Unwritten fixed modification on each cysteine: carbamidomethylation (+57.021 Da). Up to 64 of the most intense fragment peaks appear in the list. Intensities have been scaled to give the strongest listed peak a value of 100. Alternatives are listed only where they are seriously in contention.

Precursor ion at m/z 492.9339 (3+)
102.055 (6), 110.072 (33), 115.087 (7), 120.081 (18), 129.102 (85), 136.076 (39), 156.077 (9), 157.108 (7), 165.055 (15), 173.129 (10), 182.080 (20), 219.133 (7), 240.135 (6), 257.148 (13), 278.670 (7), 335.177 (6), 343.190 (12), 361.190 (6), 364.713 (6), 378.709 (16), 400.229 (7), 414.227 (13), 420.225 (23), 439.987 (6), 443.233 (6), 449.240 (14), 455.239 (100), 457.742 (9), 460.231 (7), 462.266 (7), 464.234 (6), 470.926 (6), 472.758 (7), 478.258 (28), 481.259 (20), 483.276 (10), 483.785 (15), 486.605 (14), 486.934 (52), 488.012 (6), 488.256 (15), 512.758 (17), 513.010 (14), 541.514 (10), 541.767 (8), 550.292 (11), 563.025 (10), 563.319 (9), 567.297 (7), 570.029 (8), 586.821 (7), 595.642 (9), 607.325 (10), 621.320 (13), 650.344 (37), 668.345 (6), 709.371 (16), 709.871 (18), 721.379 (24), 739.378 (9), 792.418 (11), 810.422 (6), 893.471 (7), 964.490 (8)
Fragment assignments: 219.133 = y2, 462.266 = y4, 563.319 = y5, 650.344 = y6, 721.379 = y7, 361.190 = y7(2+), 792.418 = y8, 893.471 = y9, 964.490 = y10, 157.108 = b2(2+), 257.148 = b4(2+), 343.190 = b6(2+), 378.709 = b7(2+), 414.227 = b8(2+), 457.742 = b9(2+), 567.297 = b5-17, 668.345 = b6-17, 739.378 = b7-17, 810.422 = b8-17, 621.320 = b12-17(2+), 486.934 = precursor-18(3+), 102.055 = immonium E
Rank 1: RRAEATAASTSRSL, 99%
PTMs: none; Chemical formula: C58H105N23O22; Intensity explained: 29%; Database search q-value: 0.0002; Source protein: Synaptosomal-associated protein 29 (SNAP29, O95721); Residues: 51-64; Species: Homo sapiens; Measured neutral mass: 1475.780 Da; Stretches of unproven order: A3-E4, S11-R12, S13-L14

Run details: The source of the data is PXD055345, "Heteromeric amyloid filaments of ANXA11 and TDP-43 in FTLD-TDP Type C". Organism: Homo sapiens. Recorded for this sample: material: prefrontal cortex, sarkosyl-insoluble filament extract; clinical group: FTLD-TDP type C; extract: sarkosyl-insoluble, chymotrypsin digest; fraction: 3. Protease used: chymotrypsin. Mass spectrometer: Q Exactive Plus. Fragmentation method: HCD.